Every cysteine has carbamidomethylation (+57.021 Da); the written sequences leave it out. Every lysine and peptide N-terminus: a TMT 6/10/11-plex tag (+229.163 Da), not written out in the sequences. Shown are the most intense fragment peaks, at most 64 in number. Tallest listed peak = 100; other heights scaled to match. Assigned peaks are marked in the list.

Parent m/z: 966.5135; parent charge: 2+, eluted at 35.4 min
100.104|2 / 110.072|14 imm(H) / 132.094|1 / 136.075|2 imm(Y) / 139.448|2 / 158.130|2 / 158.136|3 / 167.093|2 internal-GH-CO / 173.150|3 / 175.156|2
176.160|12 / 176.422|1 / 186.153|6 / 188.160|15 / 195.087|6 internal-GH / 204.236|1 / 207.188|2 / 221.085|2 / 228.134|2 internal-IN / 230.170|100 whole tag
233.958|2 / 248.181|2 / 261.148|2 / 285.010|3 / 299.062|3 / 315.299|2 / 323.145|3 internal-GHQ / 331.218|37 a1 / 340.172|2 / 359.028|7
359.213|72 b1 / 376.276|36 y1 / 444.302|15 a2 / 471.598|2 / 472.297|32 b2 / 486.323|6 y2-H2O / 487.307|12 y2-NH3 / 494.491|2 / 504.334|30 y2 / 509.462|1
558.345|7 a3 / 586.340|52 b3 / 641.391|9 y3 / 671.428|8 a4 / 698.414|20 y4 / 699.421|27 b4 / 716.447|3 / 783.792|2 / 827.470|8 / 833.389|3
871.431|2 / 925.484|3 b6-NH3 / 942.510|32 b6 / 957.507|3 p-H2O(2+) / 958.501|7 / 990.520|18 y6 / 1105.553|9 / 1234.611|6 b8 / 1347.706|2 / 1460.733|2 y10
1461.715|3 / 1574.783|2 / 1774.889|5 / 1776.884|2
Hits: {"EINLQDYEGHQK": "confident"}
Molecular formula: C79[13C]8H136N20[15N]2O27; Explained intensity: 81%; Backbone bonds with an ion: 9 of 11; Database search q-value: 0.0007; Order not shown by the fragments: Q5-D6, Y7-E8

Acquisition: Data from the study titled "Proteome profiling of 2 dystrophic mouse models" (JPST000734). This one is from Mus musculus. Sample conditions: strain: C57BL/6 background; material: tibialis anterior muscle; health: mixed: healthy and Duchenne muscular dystrophy models; multiplexed genotypes: wild type, mdx, mdx52 (3 mice each); fraction: IEF fraction 59. Digested with trypsin. Mass spectrometer Q Exactive, fragmentation HCD.